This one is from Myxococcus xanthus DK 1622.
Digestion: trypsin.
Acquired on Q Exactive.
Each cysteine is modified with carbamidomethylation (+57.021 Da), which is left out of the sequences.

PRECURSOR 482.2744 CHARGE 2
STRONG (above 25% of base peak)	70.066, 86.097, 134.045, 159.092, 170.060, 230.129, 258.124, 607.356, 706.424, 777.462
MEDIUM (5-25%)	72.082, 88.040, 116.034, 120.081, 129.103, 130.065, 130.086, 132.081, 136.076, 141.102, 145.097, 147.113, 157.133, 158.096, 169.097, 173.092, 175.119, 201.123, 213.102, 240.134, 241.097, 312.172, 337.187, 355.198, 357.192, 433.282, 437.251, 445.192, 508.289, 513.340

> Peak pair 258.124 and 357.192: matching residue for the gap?
A difference of 99.068 is observed; it matches valine (V), residue mass 99.068.

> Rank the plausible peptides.
WAVVAYVR
ID confidence: very strong

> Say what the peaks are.
72.082 V immonium, 136.076 Y immonium, 159.092 W immonium, 175.119 y1+, 230.129 a2+, 258.124 b2+, 357.192 b3+, 437.251 y3+, 508.289 y4+, 607.356 y5+, 706.424 y6+, 777.462 y7+

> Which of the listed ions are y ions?
y1, y3, y4, y5, y6 and y7.

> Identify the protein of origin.
Cytochrome c family protein (MXAN_6082, Q1CZF6), residues 169 to 176.

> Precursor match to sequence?
The calculated m/z comes out at 482.2742, for an error of +0.5 ppm.